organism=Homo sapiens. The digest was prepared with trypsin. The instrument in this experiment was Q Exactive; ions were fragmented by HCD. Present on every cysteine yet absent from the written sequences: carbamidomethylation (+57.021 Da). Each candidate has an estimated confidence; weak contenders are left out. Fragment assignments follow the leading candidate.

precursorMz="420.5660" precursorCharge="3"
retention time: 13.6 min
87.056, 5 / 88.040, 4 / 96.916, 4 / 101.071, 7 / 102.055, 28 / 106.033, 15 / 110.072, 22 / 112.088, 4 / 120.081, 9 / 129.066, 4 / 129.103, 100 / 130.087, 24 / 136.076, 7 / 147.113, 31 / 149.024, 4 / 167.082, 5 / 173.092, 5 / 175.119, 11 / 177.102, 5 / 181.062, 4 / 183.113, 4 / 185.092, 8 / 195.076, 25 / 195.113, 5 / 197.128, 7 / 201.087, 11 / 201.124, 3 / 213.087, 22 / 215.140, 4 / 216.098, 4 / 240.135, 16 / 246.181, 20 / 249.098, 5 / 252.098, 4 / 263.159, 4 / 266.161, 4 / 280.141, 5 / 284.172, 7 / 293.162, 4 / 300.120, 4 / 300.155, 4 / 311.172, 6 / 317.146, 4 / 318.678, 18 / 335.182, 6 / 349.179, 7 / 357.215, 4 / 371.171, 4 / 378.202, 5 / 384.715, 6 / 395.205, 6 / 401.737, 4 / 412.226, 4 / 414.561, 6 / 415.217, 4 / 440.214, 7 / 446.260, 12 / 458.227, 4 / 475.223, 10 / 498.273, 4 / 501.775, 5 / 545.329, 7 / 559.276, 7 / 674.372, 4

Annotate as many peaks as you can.
147.113 -> y_1 +K; 246.181 -> y_2 +V; 446.260 -> y_4 +AE; 545.329 -> y_5 +V; 674.372 -> y_6 +E; 401.737 -> y_7^2 +K; 501.775 -> y_9^2 +AE; 458.227 -> b_4; 129.103 -> y_1-H2O; 130.087 -> y_1-NH3; 357.215 -> y_3-H2O; 240.135 -> b_2-H2O; 311.172 -> b_3-H2O; 440.214 -> b_4-H2O; 349.179 -> b_6-H2O^2; 102.055 -> a_1; 414.561 -> precursor-H2O^3; 300.155 -> int. EVA

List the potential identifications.
  EKAEKEVAEVK - 99%